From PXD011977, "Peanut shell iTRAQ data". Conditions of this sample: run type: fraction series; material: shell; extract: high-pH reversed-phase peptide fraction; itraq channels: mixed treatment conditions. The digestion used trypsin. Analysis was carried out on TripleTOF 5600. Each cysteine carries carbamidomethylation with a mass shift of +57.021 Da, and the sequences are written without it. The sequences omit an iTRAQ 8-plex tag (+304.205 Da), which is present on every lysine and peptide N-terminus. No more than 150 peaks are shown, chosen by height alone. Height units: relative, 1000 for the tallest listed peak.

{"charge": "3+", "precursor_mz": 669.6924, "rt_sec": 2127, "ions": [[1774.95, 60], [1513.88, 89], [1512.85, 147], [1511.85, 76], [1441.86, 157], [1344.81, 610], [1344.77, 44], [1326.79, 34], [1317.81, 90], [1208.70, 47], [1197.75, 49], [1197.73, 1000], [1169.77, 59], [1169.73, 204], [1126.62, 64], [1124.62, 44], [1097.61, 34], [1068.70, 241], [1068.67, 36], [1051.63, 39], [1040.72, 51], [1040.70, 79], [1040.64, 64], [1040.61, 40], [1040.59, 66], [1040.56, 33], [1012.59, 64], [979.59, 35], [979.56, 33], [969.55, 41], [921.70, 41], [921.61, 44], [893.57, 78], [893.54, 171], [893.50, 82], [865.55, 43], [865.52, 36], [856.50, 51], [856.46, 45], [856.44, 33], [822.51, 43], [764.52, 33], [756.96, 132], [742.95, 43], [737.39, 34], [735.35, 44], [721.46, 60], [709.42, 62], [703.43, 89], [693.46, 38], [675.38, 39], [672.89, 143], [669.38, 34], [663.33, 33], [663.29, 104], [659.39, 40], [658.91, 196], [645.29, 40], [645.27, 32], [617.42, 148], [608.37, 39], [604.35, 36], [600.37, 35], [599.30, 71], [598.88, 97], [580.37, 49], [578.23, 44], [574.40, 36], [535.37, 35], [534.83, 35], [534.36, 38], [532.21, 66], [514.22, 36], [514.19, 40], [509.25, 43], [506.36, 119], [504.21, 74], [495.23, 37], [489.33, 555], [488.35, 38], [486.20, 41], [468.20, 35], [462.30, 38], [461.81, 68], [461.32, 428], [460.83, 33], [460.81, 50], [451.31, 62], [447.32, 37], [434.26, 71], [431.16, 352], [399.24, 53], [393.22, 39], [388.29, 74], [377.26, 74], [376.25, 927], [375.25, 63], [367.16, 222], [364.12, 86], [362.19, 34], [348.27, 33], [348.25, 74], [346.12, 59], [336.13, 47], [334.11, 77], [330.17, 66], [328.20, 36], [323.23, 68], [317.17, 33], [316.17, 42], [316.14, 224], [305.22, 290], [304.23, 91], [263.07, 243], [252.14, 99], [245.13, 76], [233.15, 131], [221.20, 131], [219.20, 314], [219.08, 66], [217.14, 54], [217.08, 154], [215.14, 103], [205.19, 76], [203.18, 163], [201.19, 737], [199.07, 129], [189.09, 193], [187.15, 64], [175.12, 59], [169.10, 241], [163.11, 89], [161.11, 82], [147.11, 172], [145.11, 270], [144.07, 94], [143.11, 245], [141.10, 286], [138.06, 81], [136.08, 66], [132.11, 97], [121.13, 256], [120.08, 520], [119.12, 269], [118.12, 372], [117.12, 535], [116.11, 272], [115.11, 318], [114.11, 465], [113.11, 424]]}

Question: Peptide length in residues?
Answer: A total of 12 residues.

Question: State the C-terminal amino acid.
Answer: L/I = leucine or isoleucine.

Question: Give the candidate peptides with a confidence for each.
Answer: AIKFEFPAM[Oxidation]DTL [99%]

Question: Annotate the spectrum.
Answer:
113.11	reporter ion
114.11	reporter ion
115.11	reporter ion
116.11	reporter ion
117.12	reporter ion
118.12	reporter ion
119.12	reporter ion
215.14	y2-H2O
233.15	y2
316.17	internal FPA
330.17	y3-H2O
334.11	internal AM[Oxidation]D
348.25	a1
364.12	internal M[Oxidation]DT
376.25	b1
431.16	internal PAM[Oxidation]D
461.32	b3^2+
489.33	b2
532.21	internal PAM[Oxidation]DT
599.30	y6-CH4SO
645.29	y6-H2O
663.29	y6
693.46	internal IKF
709.42	internal KFE
756.96	b8^2+
822.51	internal IKFE
1068.70	b4
1197.75	b5
1326.79	b6-H2O
1344.81	b6
1441.86	b7
1774.95	b10

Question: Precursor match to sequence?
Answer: The calculated m/z is 669.7075, so the error is -22.6 ppm.

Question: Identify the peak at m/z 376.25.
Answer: The peak at m/z 376.25 is the ion b1, which here means the first residue (A), charge 1+.